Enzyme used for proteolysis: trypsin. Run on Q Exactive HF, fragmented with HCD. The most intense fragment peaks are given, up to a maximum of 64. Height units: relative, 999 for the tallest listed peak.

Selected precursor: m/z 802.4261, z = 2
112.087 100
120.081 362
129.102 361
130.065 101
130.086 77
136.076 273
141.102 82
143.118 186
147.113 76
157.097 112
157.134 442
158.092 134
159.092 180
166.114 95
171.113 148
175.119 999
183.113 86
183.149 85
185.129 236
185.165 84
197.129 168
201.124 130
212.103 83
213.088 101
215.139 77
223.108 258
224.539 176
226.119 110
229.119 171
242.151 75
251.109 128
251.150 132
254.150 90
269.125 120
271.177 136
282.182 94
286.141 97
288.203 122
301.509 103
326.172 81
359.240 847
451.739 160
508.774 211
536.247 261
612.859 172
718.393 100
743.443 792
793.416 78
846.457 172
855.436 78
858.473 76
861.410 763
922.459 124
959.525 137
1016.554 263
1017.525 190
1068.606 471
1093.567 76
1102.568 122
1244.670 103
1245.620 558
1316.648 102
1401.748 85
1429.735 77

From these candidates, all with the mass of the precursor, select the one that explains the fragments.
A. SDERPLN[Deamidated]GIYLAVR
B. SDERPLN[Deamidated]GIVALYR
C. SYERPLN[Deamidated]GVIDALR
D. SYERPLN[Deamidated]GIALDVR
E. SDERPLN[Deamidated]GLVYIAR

Candidate C. Counting the matched b and y ions gives 2 for A, 2 for B, 12 for C, 9 for D and 4 for E.

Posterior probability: 99%
Fragment matches: 112.087: imm(R-17), 129.102: int GV-28, 136.076: imm(Y), 157.097: int GV, 157.134: int AL-28, 158.092: y1-17, 175.119: y1, 185.129: int AL, 201.124: int LN[Deamidated]-28, 223.108: a2, 229.119: int LN[Deamidated], 271.177: y2-17, 286.141: int LN[Deamidated]G, 288.203: y2, 326.172: int PLN[Deamidated], 359.240: y3, 536.247: b4, 612.859: y11^2, 743.443: y7, 793.416: precursor-18^2, 858.473: y8, 861.410: b7, 1068.606: y10, 1245.620: b11, 1316.648: b12, 1401.748: a13, 1429.735: b13